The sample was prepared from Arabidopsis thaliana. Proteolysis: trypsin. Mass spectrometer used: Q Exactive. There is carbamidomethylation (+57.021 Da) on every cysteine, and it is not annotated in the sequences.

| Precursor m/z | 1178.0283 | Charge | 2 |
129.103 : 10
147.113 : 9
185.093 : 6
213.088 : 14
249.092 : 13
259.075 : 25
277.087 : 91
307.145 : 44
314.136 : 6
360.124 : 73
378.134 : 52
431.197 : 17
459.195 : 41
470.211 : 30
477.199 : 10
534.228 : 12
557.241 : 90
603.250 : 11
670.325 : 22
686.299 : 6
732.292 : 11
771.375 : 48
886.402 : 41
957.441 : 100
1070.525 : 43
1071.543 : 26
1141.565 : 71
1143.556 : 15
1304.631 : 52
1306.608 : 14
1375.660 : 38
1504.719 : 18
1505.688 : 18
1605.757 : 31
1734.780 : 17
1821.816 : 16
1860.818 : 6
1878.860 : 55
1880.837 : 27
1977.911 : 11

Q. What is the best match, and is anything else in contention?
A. {"M(ox)ETVGSETEAYAIADTISYCK": "99%"}

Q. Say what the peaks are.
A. 129.103 [y1-H2O], 147.113 [y1], 213.088 [b2-CH4SO], 249.092 [a2], 259.075 [b2-H2O], 277.087 [b2], 307.145 [y2], 314.136 [b3-CH4SO], 360.124 [b3-H2O], 378.134 [b3], 459.195 [b4-H2O], 470.211 [y3], 477.199 [b4], 534.228 [b5], 557.241 [y4], 603.250 [b6-H2O], 670.325 [y5], 686.299 [b7-CH4SO], 732.292 [b7-H2O], 771.375 [y6], 886.402 [y7], 957.441 [y8], 1070.525 [y9], 1141.565 [y10], 1304.631 [y11], 1375.660 [y12], 1504.719 [y13], 1605.757 [y14], 1734.780 [y15], 1821.816 [y16], 1860.818 [y17-H2O], 1878.860 [y17], 1977.911 [y18]